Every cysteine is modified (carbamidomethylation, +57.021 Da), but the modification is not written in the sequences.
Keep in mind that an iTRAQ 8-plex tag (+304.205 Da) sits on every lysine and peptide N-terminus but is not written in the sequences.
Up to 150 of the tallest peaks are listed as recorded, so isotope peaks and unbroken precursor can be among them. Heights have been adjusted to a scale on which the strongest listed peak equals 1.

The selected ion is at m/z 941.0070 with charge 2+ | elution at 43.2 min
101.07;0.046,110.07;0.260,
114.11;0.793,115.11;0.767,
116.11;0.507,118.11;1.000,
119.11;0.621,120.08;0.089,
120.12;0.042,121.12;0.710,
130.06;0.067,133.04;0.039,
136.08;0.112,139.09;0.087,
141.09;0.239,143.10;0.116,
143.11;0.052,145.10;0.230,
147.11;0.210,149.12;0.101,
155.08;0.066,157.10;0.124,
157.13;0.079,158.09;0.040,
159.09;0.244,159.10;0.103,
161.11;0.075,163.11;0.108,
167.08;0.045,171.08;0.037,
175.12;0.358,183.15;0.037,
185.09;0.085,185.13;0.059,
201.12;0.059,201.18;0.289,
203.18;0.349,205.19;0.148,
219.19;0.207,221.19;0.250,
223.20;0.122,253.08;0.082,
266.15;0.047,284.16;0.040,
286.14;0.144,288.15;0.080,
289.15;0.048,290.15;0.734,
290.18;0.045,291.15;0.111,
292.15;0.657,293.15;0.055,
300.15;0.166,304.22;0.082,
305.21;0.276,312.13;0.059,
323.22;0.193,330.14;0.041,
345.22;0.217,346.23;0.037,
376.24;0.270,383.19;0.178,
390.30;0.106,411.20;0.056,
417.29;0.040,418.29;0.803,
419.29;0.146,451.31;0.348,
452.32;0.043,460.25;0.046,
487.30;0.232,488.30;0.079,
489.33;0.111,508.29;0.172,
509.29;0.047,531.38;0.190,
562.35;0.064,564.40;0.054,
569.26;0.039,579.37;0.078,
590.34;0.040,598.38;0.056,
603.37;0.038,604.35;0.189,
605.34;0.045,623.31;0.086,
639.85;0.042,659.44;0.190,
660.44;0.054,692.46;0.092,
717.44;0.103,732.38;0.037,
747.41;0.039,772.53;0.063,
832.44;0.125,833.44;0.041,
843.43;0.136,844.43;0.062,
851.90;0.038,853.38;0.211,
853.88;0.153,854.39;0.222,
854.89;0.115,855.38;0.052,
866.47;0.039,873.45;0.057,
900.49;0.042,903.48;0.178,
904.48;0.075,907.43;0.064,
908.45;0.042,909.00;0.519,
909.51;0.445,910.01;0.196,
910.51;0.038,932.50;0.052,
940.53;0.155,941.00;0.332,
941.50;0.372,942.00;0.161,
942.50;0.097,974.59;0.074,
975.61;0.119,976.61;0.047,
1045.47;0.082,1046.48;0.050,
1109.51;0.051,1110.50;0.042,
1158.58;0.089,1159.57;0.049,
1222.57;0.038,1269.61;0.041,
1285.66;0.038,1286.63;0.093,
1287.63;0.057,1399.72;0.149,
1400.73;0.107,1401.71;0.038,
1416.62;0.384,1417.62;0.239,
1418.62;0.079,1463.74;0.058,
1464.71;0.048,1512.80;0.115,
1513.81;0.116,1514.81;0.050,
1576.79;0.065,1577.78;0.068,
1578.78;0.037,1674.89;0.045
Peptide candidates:
1. LLQLSDAQM[Oxidation]TDVAR (confident)
Mass error: +0.8 ppm | Matched intensity: 43% | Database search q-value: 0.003 | Protein match: Uncharacterized protein (C7M84_004151, A0A423TL94) | Species: Penaeus vannamei | Measured neutral mass: 1879.999 Da | Stretches of unproven order: S5-D6, A7-T10, V12-A13
What each peak is:
m/z 101.07: imm(Q)
m/z 114.11: tag reporter
m/z 115.11: tag reporter
m/z 116.11: tag reporter
m/z 118.11: tag reporter
m/z 119.11: tag reporter
m/z 120.12: tag reporter
m/z 121.12: tag reporter
m/z 158.09: y1-NH3
m/z 175.12: y1
m/z 345.22: y3
m/z 346.23: y3 13C
m/z 390.30: a1
m/z 418.29: b1
m/z 419.29: b1 13C
m/z 460.25: y4
m/z 531.38: b2
m/z 659.44: b3
m/z 660.44: b3 13C
m/z 772.53: b4
m/z 843.43: y8-CH4SO
m/z 844.43: y8-CH4SO 13C
m/z 907.43: y8
m/z 909.00: precursor-CH4SO²⁺
m/z 909.51: precursor-CH4SO²⁺ 13C
m/z 910.01: precursor-CH4SO²⁺ 13C2
m/z 910.51: precursor-CH4SO²⁺ 13C3
m/z 932.50: precursor-NH3²⁺
m/z 941.00: precursor²⁺
m/z 941.50: precursor²⁺ 13C
m/z 942.00: precursor²⁺ 13C2
m/z 942.50: precursor²⁺ 13C3
m/z 974.59: b6
m/z 1222.57: y11
m/z 1286.63: y12-CH4SO
m/z 1287.63: y12-CH4SO 13C
m/z 1399.72: y13-CH4SO
m/z 1400.73: y13-CH4SO 13C

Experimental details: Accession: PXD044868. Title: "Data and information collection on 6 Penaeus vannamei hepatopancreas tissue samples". Taxon: Penaeus vannamei. Recorded for this sample: material: hepatopancreas; treatment: white spot syndrome virus infection; time: 12 h post infection. The proteins had been digested by trypsin. What were the spectra measured on? Q Exactive HF.